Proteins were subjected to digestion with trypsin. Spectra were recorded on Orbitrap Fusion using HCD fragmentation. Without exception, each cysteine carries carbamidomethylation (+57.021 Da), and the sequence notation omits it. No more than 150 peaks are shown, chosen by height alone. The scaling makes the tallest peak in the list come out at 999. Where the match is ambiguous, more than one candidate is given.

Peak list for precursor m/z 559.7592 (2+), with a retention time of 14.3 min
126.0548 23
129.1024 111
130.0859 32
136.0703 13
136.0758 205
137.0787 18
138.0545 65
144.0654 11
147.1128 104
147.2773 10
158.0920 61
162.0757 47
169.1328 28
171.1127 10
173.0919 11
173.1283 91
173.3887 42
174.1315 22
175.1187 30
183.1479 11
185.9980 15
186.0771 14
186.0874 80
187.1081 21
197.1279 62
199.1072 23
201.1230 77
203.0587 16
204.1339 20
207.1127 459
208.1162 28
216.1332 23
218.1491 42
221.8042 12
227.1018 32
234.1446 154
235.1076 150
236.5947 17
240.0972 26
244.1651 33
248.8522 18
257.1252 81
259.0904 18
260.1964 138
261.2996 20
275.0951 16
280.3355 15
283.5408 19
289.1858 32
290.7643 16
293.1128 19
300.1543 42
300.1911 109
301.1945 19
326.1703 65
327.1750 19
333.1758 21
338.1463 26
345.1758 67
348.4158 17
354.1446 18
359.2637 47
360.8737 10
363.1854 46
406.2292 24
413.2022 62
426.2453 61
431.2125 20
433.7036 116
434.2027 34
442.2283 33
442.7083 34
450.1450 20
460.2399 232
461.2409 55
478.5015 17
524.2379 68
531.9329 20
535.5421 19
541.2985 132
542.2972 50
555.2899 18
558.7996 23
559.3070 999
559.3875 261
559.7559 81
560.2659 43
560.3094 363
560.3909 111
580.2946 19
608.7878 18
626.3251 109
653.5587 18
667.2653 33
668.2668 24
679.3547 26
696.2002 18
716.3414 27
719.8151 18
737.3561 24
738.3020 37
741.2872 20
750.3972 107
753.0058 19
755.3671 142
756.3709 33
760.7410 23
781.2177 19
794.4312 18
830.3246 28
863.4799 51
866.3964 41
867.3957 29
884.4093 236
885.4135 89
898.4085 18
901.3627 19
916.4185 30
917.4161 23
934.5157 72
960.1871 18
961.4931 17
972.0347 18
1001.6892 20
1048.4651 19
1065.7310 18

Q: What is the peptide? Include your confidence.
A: AYEEAEHAAK 0.99

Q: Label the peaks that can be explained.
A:
ion	m/z
y1-H2O	129.1024
y1-NH3	130.0859
Y immonium	136.0758
Y immonium 13C	137.0787
y1	147.1128
y2-NH3	201.1230
a2	207.1127
a2 13C	208.1162
y2	218.1491
b2	235.1076
y3	289.1858
int. AEH	338.1463
y4	426.2453
y8-H2O++	433.7036
y8-H2O++ 13C	434.2027
y8++	442.7083
y9++	524.2379
y5	555.2899
p++	559.7559
y6	626.3251
y7-H2O	737.3561
y7	755.3671
y7 13C	756.3709
b7	830.3246
y8-H2O	866.3964
y8-H2O 13C	867.3957
y8	884.4093
y8 13C	885.4135
b8	901.3627

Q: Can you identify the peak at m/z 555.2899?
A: Ion: y5. m/z: 555.2899. Corresponds to the last 5 residues (EHAAK), charge 1+.